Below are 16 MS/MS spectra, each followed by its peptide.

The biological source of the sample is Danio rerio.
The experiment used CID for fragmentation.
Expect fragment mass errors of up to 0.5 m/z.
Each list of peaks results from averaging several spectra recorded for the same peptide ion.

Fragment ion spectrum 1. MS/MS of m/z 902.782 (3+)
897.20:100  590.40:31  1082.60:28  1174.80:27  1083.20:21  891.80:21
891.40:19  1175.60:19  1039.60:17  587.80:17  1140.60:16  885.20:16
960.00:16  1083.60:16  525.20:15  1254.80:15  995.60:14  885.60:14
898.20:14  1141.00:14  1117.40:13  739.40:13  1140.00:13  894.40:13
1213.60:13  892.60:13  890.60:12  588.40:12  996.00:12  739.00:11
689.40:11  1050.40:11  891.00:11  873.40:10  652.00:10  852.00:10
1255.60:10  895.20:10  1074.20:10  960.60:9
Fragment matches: 590.40 = y6 | 689.40 = y7 | 1174.80 = y12 | 652.00 = y13²⁺ | 739.00 = y15²⁺ | 852.00 = y17²⁺ | 995.60 = y20²⁺ | 1082.60 = y22²⁺ | 1140.00 = y23²⁺ | 1117.40 = b11 | 885.60 = y9-H2O | 1213.60 = b12-NH3 | 960.00 = b19²⁺ or y19²⁺ | 897.20 = precursor-H2O³⁺
Peptide call: QAVEDSSATDLLSSKPSSDVVPSASTK
How sure: very likely
Modified residues: none
Molecular formula: C112H188N30O47
Share of listed intensity explained: 46%
Cleavages seen: 10 of 26

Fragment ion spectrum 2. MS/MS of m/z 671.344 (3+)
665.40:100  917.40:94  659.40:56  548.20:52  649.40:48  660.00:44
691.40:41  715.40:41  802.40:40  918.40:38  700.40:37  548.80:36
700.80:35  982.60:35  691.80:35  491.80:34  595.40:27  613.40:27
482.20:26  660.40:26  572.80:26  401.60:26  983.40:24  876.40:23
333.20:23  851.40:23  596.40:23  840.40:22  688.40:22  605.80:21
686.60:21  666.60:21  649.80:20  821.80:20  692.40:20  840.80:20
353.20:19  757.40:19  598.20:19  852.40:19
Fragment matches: 333.20 = y3 | 715.40 = y7 | 802.40 = y8 | 917.40 = y9 | 700.40 = y14²⁺ | 821.80 = y16²⁺ | 613.40 = b5 | 982.60 = b9 | 491.80 = b9²⁺ | 548.20 = b10²⁺ | 605.80 = b11²⁺ | 649.40 = b12²⁺ | 840.40 = b16²⁺ | 353.20 = b3-H2O | 482.20 = b4-H2O | 595.40 = b5-H2O | 851.40 = b8-H2O | 876.40 = b17²⁺ or y17-H2O²⁺ | 665.40 = precursor-H2O³⁺ | 918.40 = y9+i | 983.40 = b9+i
Peptide call: ELQELGAQILDSPADVADK
How sure: very likely
Modified residues: none
Molecular formula: C86H142N22O33
Share of listed intensity explained: 59%
Cleavages seen: 7 of 18

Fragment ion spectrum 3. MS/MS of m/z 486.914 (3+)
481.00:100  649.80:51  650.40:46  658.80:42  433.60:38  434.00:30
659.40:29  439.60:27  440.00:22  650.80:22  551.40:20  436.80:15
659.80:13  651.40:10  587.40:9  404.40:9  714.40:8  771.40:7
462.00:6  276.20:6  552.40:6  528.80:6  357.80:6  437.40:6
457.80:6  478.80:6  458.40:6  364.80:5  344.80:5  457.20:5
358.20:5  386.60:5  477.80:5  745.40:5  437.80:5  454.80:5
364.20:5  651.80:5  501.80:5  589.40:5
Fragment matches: 404.40 = y4 | 551.40 = y5 | 276.20 = y5²⁺ | 714.40 = y6 | 357.80 = y6²⁺ | 771.40 = y7 | 436.80 = y8²⁺ | 658.80 = y12²⁺ | 458.40 = b5 | 587.40 = b6 | 344.80 = b7²⁺ | 745.40 = b8 | 454.80 = b9²⁺ | 481.00 = precursor-H2O³⁺ | 552.40 = y5+i
Peptide call: AAPAFETGYFGTVK
How sure: near certain
Modified residues: none
Molecular formula: C69H99N15O20
Share of listed intensity explained: 40%
Cleavages seen: 7 of 13

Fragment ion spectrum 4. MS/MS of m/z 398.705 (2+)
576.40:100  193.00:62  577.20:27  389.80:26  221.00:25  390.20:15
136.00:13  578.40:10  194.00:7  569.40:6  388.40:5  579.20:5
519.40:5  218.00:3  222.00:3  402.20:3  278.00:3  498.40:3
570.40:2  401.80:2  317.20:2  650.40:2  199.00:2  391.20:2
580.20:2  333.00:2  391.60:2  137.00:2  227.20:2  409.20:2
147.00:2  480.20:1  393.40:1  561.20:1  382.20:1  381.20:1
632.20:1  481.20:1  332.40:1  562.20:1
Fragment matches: 218.00 = y2 | 388.40 = y4 | 519.40 = y5 | 576.40 = y6 | 221.00 = b2 | 278.00 = b3 | 193.00 = a2 | 389.80 = precursor-H2O²⁺ | 136.00 = imm(Y)
Peptide call: GYGMAVAK
How sure: near certain
Modified residues: none
Molecular formula: C35H57N9O10S
Share of listed intensity explained: 68%
Cleavages seen: 4 of 7

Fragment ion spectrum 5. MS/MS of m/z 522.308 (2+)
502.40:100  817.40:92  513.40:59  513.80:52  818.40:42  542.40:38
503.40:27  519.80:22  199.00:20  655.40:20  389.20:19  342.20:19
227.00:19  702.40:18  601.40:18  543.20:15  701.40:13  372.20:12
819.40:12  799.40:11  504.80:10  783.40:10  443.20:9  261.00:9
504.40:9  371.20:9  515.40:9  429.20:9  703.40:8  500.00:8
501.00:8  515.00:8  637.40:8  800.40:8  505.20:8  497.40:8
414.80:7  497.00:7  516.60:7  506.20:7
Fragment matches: 261.00 = y2 | 389.20 = y3 | 502.40 = y4 | 601.40 = y5 | 702.40 = y6 | 817.40 = y7 | 342.20 = b3 | 443.20 = b4 | 542.40 = b5 | 655.40 = b6 | 783.40 = b7 | 371.20 = y3-H2O | 372.20 = y3-NH3 | 799.40 = y7-H2O | 637.40 = b6-H2O | 513.40 = precursor-H2O²⁺ | 503.40 = y4+i | 703.40 = y6+i | 818.40 = y7+i
Peptide call: LLDTVIQNK
How sure: near certain
Modified residues: none
Molecular formula: C46H82N12O15
Share of listed intensity explained: 67%
Cleavages seen: 6 of 8

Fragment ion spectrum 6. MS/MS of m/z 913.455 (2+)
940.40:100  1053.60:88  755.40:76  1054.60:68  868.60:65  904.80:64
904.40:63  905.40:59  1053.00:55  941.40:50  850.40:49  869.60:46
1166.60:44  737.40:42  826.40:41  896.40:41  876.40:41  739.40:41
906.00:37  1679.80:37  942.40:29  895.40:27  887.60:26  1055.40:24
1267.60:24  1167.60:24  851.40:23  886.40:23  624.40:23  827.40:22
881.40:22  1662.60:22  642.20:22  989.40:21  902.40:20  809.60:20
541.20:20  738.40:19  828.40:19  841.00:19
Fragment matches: 739.40 = y6 | 826.40 = y7 | 940.40 = y8 | 1053.60 = y9 | 1166.60 = y10 | 1267.60 = y11 | 886.40 = b9 | 1679.80 = b16 | 541.20 = b6-H2O | 642.20 = b7-H2O | 755.40 = b8-H2O | 904.80 = precursor-H2O²⁺ | 827.40 = y7+i | 941.40 = y8+i | 1054.60 = y9+i | 1167.60 = y10+i
Peptide call: GTGELTTLLNSM(+15.99)C(+57.02)TAIK
How sure: very likely
Modified residues: oxidation on M12 and carbamidomethylation on C13
Molecular formula: C75H132N20O28S2
Share of listed intensity explained: 48%
Cleavages seen: 7 of 16

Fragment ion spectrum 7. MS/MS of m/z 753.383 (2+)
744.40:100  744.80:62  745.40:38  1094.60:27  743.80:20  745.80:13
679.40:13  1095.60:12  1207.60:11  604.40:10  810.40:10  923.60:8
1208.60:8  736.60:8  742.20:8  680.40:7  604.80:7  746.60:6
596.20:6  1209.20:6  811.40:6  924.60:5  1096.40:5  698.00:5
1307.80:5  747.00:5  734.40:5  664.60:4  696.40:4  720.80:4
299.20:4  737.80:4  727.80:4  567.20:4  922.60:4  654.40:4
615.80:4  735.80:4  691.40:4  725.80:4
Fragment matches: 567.20 = y4 | 923.60 = y7 | 1094.60 = y9 | 1207.60 = y10 | 604.40 = y10²⁺ | 299.20 = b3 | 922.60 = b9-NH3 | 679.40 = b7-NH3 or y5-NH3 | 810.40 = y6 or b8 | 744.40 = precursor-H2O²⁺ | 924.60 = y7+i | 1095.60 = y9+i | 1208.60 = y10+i
Peptide call: QAVIGNLNEEQYK
How sure: near certain
Modified residues: none
Molecular formula: C65H104N18O23
Share of listed intensity explained: 46%
Cleavages seen: 4 of 12

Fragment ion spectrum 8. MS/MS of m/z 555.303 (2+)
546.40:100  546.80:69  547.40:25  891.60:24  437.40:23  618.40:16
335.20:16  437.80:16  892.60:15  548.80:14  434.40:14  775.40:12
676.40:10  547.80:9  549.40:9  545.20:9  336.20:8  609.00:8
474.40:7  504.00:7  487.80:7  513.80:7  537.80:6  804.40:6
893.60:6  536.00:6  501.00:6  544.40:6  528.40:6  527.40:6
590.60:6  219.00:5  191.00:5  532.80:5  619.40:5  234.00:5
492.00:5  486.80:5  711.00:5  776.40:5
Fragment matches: 234.00 = y2 | 335.20 = y3 | 434.40 = y4 | 618.40 = y6 | 804.40 = y7 | 891.60 = y8 | 219.00 = b2 | 676.40 = b6 | 775.40 = b7 | 437.40 = y8-H2O²⁺ | 474.40 = b4-H2O | 545.20 = b5-H2O | 546.40 = precursor-H2O²⁺ | 619.40 = y6+i | 776.40 = b7+i | 892.60 = y8+i
Peptide call: AFSWALVTSK
How sure: near certain
Modified residues: none
Molecular formula: C53H80N12O14
Share of listed intensity explained: 52%
Cleavages seen: 6 of 9

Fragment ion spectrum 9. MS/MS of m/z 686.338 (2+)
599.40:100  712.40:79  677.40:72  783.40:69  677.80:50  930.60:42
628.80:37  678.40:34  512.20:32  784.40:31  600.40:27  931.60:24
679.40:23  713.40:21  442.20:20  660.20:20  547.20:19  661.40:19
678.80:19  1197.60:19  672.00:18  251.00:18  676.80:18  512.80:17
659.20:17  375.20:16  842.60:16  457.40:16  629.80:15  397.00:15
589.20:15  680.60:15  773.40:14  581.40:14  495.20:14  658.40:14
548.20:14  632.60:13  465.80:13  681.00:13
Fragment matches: 375.20 = y3 | 512.20 = y4 | 599.40 = y5 | 712.40 = y6 | 783.40 = y7 | 930.60 = y8 | 465.80 = y8²⁺ | 628.80 = y10²⁺ | 442.20 = b3 | 589.20 = b4 | 660.20 = b5 | 773.40 = b6 | 1197.60 = b10 | 495.20 = y4-NH3 | 581.40 = y5-H2O | 251.00 = a2 | 677.40 = precursor-H2O²⁺ | 600.40 = y5+i | 713.40 = y6+i | 784.40 = y7+i | 931.60 = y8+i
Peptide call: DYYFALSHTVR
How sure: near certain
Modified residues: none
Molecular formula: C64H90N16O18
Share of listed intensity explained: 66%
Cleavages seen: 8 of 10

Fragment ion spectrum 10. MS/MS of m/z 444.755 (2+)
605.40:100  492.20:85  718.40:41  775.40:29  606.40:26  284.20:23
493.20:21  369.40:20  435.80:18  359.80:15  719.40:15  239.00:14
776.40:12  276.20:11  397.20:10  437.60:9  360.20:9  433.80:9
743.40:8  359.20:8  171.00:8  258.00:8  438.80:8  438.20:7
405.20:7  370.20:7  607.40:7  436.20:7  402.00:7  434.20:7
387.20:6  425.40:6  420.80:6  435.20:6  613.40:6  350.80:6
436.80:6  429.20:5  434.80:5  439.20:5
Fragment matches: 276.20 = y2 | 405.20 = y3 | 492.20 = y4 | 605.40 = y5 | 718.40 = y6 | 359.80 = y6²⁺ | 775.40 = y7 | 171.00 = b2 | 284.20 = b3 | 397.20 = b4 | 613.40 = b6 | 387.20 = y3-H2O | 435.80 = precursor-H2O²⁺ | 493.20 = y4+i | 606.40 = y5+i | 719.40 = y6+i | 776.40 = y7+i
Peptide call: LGILSEEK
How sure: near certain
Modified residues: none
Molecular formula: C39H69N9O14
Share of listed intensity explained: 71%
Cleavages seen: 6 of 7

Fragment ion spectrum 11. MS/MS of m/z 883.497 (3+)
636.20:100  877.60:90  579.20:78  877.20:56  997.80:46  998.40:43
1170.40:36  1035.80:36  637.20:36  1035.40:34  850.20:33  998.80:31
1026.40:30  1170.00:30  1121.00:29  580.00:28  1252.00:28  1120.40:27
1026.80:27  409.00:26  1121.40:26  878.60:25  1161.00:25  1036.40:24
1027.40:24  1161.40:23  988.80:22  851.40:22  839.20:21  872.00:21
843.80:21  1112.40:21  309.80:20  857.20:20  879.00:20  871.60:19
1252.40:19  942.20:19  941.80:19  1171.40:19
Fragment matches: 409.00 = y3 | 579.20 = y5 | 636.20 = y6 | 850.20 = y8 | 857.20 = b8 | 843.80 = b16²⁺ | 1035.80 = b20²⁺ | 1121.00 = b22²⁺ | 1170.40 = b23²⁺ | 1252.00 = b24²⁺ | 997.80 = b19-H2O²⁺ | 1161.00 = b23-H2O²⁺ | 839.20 = y16²⁺ or b8-H2O | 1026.40 = b20-H2O²⁺ or b10-NH3 | 877.60 = precursor-H2O³⁺ | 637.20 = y6+i
Peptide call: ITSITELVDANTLVNTLTLGGLVYK
How sure: very likely
Modified residues: none
Molecular formula: C119H202N28O39
Share of listed intensity explained: 51%
Cleavages seen: 8 of 24
Source protein: Fatty acid binding protein 1-B.1 (fabp1b.1, Q4VBT1)

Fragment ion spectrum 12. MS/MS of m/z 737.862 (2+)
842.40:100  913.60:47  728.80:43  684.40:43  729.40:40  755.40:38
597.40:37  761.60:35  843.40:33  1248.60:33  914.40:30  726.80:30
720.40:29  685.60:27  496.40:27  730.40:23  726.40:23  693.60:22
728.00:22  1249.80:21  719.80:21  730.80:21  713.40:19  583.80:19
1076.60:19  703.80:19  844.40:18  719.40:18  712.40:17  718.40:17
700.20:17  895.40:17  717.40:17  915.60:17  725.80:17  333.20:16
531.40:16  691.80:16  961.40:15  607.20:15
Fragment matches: 333.20 = y3 | 496.40 = y4 | 597.40 = y5 | 684.40 = y6 | 755.40 = y7 | 842.40 = y8 | 913.60 = y9 | 1076.60 = y10 | 1248.60 = y12 | 720.40 = b7 | 895.40 = y9-H2O | 728.80 = precursor-H2O²⁺ | 843.40 = y8+i | 914.40 = y9+i
Peptide call: LLGDYASASTYGTR
How sure: near certain
Modified residues: none
Molecular formula: C64H99N17O23
Share of listed intensity explained: 49%
Cleavages seen: 9 of 13

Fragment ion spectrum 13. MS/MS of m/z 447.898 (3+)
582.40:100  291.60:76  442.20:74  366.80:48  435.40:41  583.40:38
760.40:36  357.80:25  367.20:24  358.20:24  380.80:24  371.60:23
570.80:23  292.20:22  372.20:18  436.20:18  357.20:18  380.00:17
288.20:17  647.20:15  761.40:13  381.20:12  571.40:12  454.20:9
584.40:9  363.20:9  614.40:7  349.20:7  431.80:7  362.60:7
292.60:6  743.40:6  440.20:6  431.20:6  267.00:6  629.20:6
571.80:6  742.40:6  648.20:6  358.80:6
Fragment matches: 288.20 = y2 | 435.40 = y3 | 582.40 = y4 | 570.80 = y9²⁺ | 614.40 = y10²⁺ | 647.20 = b6 | 760.40 = b7 | 380.80 = b7²⁺ | 454.20 = b8²⁺ | 629.20 = b6-H2O | 742.40 = b7-H2O | 743.40 = b7-NH3 | 442.20 = precursor-H2O³⁺ | 583.40 = y4+i | 648.20 = b6+i | 761.40 = b7+i
Peptide call: NSDKDSIFFIR
How sure: near certain
Modified residues: none
Molecular formula: C60H92N16O19
Share of listed intensity explained: 50%
Cleavages seen: 6 of 10

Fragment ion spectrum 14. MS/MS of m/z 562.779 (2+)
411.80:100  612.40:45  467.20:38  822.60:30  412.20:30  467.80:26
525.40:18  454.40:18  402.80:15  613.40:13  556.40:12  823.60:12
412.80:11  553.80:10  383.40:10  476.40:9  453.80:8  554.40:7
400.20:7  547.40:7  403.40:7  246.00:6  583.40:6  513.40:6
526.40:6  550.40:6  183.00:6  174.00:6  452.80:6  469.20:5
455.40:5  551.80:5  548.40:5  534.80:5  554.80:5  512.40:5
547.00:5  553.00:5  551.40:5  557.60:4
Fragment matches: 383.40 = y3 | 454.40 = y4 | 525.40 = y5 | 612.40 = y6 | 822.60 = y8 | 411.80 = y8²⁺ | 476.40 = y9²⁺ | 174.00 = b1 | 400.20 = b3 | 513.40 = b4 | 402.80 = y8-H2O²⁺ | 553.80 = precursor-H2O²⁺ | 455.40 = y4+i | 526.40 = y5+i | 613.40 = y6+i | 823.60 = y8+i
Peptide call: (+42.01)-MEPLSAAHAR
How sure: near certain
Modified residues: acetylation on the N-terminus
Molecular formula: C47H77N15O15S
Share of listed intensity explained: 58%
Cleavages seen: 7 of 9

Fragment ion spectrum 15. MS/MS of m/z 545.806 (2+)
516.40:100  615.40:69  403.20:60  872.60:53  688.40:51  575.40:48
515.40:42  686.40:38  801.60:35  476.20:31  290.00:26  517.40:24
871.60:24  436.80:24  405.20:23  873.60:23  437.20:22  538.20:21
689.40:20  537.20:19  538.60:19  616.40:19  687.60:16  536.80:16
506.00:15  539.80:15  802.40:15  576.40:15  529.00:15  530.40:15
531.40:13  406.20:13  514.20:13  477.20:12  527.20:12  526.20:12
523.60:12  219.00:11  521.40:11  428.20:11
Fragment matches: 403.20 = y3 | 516.40 = y4 | 615.40 = y5 | 686.40 = y6 | 872.60 = y7 | 436.80 = y7²⁺ | 219.00 = b2 | 405.20 = b3 | 476.20 = b4 | 575.40 = b5 | 688.40 = b6 | 801.60 = b7 | 536.80 = precursor-H2O²⁺ | 477.20 = b4+i | 517.40 = y4+i | 576.40 = b5+i | 616.40 = y5+i | 687.60 = y6+i | 689.40 = b6+i | 802.40 = b7+i | 873.60 = y7+i
Peptide call: FAWAVLLDR
How sure: near certain
Modified residues: none
Molecular formula: C53H79N13O12
Share of listed intensity explained: 68%
Cleavages seen: 6 of 8
Source protein: Dipeptidyl peptidase 9 (dpp9, A0A2R8QP51)

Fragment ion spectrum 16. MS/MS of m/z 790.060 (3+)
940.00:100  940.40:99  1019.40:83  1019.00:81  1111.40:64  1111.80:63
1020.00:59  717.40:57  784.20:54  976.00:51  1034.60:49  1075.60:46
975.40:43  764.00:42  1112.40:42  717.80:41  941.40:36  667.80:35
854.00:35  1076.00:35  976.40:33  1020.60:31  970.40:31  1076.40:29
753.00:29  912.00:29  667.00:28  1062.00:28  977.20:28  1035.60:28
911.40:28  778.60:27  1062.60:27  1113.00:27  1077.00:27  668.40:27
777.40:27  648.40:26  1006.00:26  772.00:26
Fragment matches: 648.40 = y6 | 777.40 = y7 | 1034.60 = y10 | 667.00 = y13²⁺ | 753.00 = y15²⁺ | 854.00 = y17²⁺ | 911.40 = y18²⁺ | 940.00 = y19²⁺ | 975.40 = y20²⁺ | 1019.40 = y21²⁺ | 1075.60 = y22²⁺ | 667.80 = b14²⁺ | 970.40 = b20²⁺ | 1062.00 = b22²⁺ | 1111.40 = b23²⁺ | 784.20 = precursor-H2O³⁺ | 1035.60 = y10+i
Peptide call: AFLSAGDSDGDGKIGAEEFAALVK
How sure: near certain
Modified residues: none
Molecular formula: C104H162N26O37
Share of listed intensity explained: 44%
Cleavages seen: 14 of 23